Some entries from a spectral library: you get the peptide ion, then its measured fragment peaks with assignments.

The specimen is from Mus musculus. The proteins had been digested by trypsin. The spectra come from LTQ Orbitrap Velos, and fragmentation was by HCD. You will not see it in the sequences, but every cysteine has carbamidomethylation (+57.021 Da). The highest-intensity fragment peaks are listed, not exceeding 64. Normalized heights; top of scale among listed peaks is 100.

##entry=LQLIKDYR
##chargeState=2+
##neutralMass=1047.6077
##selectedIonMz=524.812
84.044  1 <Imm-Q-17>
84.081  4 <Imm-K-17>
86.097  71 <Imm-L/I>
89.060  2
99.045  2
101.071  1 <Imm-Q>
108.045  3
110.072  10
112.088  3 <Imm-R-17>
115.086  1
120.081  1
129.102  16
131.118  34
133.085  1
136.076  3 <Imm-Y>
157.107  2 <y1-18>
158.093  4 <y1-17>
166.096  1
175.119  15 <y1>
196.145  4
197.129  4
199.181  7 <LI-28 internal>
206.093  2
208.097  7
214.156  6 <a2>
224.139  4 <b2-18>
225.123  13 <b2-17>
226.121  3
227.176  1 <LI internal>
242.149  46 <b2>
244.128  2 <KD internal>
251.104  1
282.644  1 <y4-17^2>
291.156  2 <y4^2>
292.203  1
303.144  1
320.189  2
321.153  5 <y2-17>
322.177  2
338.182  100 <y2>
347.701  1 <y5^2>
355.233  10 <b3>
357.213  2 <IKD internal>
407.198  1
436.180  2 <y3-17>
453.210  8 <y3>
459.263  2 <y7-18^2>
459.757  5 <y7-17^2>
470.297  3 <LIKD internal>
562.327  1
564.280  2 <y4-17>
580.333  1
581.307  17 <y4>
677.358  2 <y5-17>
694.388  16 <y5>
790.455  2 <y6-17>
807.472  18 <y6>
935.526  1 <y7>
Confidence: very strong